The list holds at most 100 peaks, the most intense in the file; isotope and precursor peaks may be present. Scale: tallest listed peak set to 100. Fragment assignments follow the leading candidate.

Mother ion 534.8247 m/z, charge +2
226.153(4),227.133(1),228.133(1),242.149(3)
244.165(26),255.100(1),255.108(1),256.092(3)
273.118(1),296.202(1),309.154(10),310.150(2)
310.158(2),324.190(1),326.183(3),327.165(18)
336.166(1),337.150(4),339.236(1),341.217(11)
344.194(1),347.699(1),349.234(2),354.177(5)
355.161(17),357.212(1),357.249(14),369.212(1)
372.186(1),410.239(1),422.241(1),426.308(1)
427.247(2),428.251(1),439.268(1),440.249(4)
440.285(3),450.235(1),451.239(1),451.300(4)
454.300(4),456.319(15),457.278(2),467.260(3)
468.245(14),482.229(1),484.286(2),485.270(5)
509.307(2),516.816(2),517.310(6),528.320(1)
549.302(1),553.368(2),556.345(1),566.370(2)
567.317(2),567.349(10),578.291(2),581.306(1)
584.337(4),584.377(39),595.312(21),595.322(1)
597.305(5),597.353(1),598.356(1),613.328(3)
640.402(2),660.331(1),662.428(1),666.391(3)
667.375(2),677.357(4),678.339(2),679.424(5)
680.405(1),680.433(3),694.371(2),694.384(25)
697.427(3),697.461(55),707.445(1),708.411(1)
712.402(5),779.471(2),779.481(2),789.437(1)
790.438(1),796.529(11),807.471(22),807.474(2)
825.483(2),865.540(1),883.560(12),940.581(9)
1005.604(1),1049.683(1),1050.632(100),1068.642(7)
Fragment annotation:
  226.153 y2-H2O
  228.133 QV internal
  242.149 LQ internal
  244.165 y2
  255.108 b3-H2O
  256.092 b3-NH3
  273.118 b3
  339.236 y3-H2O
  341.217 VLQ internal
  344.194 a4
  349.234 y6²⁺
  354.177 b4-H2O
  355.161 b4-NH3
  357.212 GSVL internal
  357.249 y3
  372.186 b4
  428.251 SVLQ internal
  440.285 VLQV internal
  454.300 LQVL internal
  456.319 y4
  457.278 a5
  467.260 b5-H2O
  468.245 b5-NH3
  485.270 b5
  567.349 y5-NH3
  584.377 y5
  595.312 b6-H2O
  613.328 b6
  694.384 b7-H2O
  697.461 y6
  712.402 b7
  796.529 y7
  807.471 b8-H2O
  825.483 b8
  865.540 y8-H2O
  883.560 y8
  940.581 y9
  1068.642 p
Proposed peptide: QGSVLQVLPK
How sure: high, 99%
Modified residues: none
Precursor error: +0.9 ppm
Explained intensity: 60%
Bonds covered: 8 of 9
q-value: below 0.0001
Source protein: Large ribosomal subunit protein uL24 (rplX, B8H4E5)
Location: 22-31
Organism: Caulobacter vibrioides
Residues whose order the peaks leave open: P9-K10

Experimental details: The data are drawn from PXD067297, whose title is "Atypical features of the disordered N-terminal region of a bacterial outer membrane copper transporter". organism=Caulobacter vibrioides NA1000. Sample details: strain: NA1000; medium: PYE. The digesting enzyme was trypsin. The spectra were recorded on timsTOF Pro.